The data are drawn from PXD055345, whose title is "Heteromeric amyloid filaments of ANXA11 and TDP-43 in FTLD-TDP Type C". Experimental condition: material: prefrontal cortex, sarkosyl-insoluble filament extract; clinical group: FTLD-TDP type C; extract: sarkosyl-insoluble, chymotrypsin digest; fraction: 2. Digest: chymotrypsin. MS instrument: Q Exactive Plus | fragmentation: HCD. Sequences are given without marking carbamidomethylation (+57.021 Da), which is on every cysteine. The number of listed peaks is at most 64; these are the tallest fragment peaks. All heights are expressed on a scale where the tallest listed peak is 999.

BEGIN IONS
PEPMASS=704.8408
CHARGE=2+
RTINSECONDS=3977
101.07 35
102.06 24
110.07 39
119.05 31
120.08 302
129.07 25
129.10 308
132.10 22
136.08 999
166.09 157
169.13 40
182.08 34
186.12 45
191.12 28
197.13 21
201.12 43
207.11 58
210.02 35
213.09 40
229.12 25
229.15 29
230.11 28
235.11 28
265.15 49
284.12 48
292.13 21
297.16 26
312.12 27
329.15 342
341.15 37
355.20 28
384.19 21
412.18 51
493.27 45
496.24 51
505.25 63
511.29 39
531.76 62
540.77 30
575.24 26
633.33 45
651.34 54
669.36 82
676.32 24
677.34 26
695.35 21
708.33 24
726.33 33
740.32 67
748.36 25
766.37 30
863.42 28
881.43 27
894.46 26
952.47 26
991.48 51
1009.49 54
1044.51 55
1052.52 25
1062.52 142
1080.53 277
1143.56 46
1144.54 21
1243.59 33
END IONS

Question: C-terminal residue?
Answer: F (phenylalanine).

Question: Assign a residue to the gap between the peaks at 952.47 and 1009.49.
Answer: The residue mass of glycine (G) is 57.02, which matches the gap of 57.02.

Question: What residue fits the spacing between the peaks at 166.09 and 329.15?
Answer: The separation is 163.06, consistent with tyrosine (Y) at residue mass 163.06.

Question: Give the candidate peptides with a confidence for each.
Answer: EGKPVGTPDAGAYF
How sure: 0.99

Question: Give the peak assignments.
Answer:
  166.09 y1
  329.15 y2
  740.32 y7
  511.29 b5
  669.36 b7
  881.43 b9
  952.47 b10
  1009.49 b11
  505.25 b11++
  1080.53 b12
  540.77 b12++
  1243.59 b13
  297.16 b3-H2O
  493.27 b5-H2O
  651.34 b7-H2O
  863.42 b9-H2O
  991.48 b11-H2O
  496.24 b11-H2O++
  1062.52 b12-H2O
  531.76 b12-H2O++
  102.06 a1
  101.07 internal AG-CO
  129.07 internal AG
  169.13 internal PV-CO
  186.12 internal GK
  197.13 internal PV
  207.11 internal AY-CO
  213.09 internal PD
  235.11 internal AY
  284.12 internal PDA
  292.13 internal GAY
  341.15 internal PDAG
  355.20 internal PVGT
  412.18 internal PDAGA
  575.24 internal PDAGAY
  120.08 imm F
  136.08 imm Y

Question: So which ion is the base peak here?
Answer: m/z: 136.08 | Ion: imm Y | Description: the immonium ion of tyrosine

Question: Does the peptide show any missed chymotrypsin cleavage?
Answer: Number missed: 1, directly after Y13.

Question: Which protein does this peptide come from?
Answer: Acyl-CoA synthetase short-chain family member 3, mitochondrial (ACSS3, Q9H6R3), residues 366 to 379.